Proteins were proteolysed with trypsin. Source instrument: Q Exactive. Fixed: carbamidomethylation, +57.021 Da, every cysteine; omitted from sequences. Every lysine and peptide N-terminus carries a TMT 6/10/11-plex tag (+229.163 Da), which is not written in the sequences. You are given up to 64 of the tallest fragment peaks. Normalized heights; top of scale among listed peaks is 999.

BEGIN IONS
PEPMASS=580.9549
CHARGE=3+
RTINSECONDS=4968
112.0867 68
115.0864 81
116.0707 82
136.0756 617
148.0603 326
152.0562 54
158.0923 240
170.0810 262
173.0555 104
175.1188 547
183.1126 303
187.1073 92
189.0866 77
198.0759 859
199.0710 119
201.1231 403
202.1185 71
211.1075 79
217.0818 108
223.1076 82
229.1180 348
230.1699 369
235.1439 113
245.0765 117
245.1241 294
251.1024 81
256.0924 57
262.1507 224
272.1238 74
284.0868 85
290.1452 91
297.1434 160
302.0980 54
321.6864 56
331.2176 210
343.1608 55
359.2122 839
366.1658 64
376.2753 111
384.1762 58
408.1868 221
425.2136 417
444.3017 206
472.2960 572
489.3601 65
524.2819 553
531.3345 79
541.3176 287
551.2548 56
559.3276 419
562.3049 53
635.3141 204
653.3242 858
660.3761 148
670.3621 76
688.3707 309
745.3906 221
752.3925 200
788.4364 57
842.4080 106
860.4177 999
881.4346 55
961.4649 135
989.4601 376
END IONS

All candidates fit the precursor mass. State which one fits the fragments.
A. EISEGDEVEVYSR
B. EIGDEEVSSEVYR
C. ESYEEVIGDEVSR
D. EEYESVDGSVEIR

A, EISEGDEVEVYSR.

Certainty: 99%
Annotation:
* 112.0867 = immonium R-NH3
* 136.0756 = immonium Y
* 158.0923 = y1-NH3+
* 173.0555 = GD internal
* 175.1188 = y1+
* 183.1126 = IS-H2O internal
* 189.0866 = SE-CO internal
* 199.0710 = SE-H2O internal
* 201.1231 = IS internal
* 211.1075 = EV-H2O internal
* 217.0818 = SE internal
* 223.1076 = YS-CO internal
* 229.1180 = EV internal
* 230.1699 = whole tag
* 245.0765 = DE internal
* 245.1241 = y2-NH3+
* 251.1024 = YS internal
* 262.1507 = y2+
* 284.0868 = EGD-H2O internal
* 302.0980 = EGD internal
* 331.2176 = a1+
* 359.2122 = b1+
* 408.1868 = y3-NH3+
* 425.2136 = y3+
* 444.3017 = a2+
* 472.2960 = b2+
* 524.2819 = y4+
* 531.3345 = a3+
* 541.3176 = b3-H2O+
* 559.3276 = b3+
* 635.3141 = y5-H2O+
* 653.3242 = y5+
* 660.3761 = a4+
* 670.3621 = b4-H2O+
* 688.3707 = b4+
* 745.3906 = b5+
* 752.3925 = y6+
* 842.4080 = b6-H2O+
* 860.4177 = b6+
* 881.4346 = y7+
* 961.4649 = a7+
* 989.4601 = b7+